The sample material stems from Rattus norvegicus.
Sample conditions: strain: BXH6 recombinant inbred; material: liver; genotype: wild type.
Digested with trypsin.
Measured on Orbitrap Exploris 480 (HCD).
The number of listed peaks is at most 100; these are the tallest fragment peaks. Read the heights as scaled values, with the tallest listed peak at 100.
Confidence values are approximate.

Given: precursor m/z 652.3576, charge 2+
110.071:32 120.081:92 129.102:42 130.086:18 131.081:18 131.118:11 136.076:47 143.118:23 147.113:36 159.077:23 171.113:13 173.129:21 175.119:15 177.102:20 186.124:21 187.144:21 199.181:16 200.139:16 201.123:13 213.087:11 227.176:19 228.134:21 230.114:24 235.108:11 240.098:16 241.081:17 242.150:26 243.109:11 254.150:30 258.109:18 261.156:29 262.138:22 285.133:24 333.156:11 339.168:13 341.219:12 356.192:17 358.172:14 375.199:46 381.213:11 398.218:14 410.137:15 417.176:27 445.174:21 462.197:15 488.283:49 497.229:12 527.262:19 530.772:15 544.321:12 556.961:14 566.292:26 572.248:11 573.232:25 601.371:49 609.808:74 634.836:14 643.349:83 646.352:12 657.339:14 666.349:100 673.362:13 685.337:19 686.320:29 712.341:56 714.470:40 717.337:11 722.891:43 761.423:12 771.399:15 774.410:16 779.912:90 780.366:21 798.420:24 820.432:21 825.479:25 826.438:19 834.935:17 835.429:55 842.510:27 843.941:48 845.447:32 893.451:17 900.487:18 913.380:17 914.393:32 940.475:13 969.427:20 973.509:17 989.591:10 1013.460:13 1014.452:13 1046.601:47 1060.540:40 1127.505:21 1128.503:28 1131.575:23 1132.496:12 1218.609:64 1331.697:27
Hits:
#1 QEGFQLLLNNK (prob. 0.99)
PTMs: none
Chemical formula: C58H94N16O18
Error: +5.7 ppm
Matched intensity: 31%
Bond coverage: 7 of 10
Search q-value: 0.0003
From protein: Regulator of microtubule dynamics protein 3 (Rmdn3, Q66H15)
Order not fixed by the main ion series: Q1-E2, G3-F4, Q5-L6
Explained peaks:
- imm. F, 120.081
- y1-H2O, 129.102
- y1-NH3, 130.086
- y1, 147.113
- a2, 230.114
- b2-H2O, 240.098
- b2-NH3, 241.081
- b2, 258.109
- y2, 261.156
- int. GFQ, 333.156
- int. LLN, 341.219
- y3-NH3, 358.172
- y3, 375.199
- b4-NH3, 445.174
- b4, 462.197
- y4, 488.283
- b5-H2O, 572.248
- b5-NH3, 573.232
- y5, 601.371
- prec-H2O++, 643.349
- b6-H2O, 685.337
- b6-NH3, 686.320
- b7-H2O, 798.420
- y7-NH3, 825.479
- y7, 842.510
- y9, 1046.601
Probably co-isolated: ASLQNLLSASQAQLRDDK [z=3] - b2 159.077, y2 262.138, y5 646.352, y6 774.410, y7 845.447, y8 973.509, y9 1060.540, y10 1131.575, y11 1218.609, y12 1331.697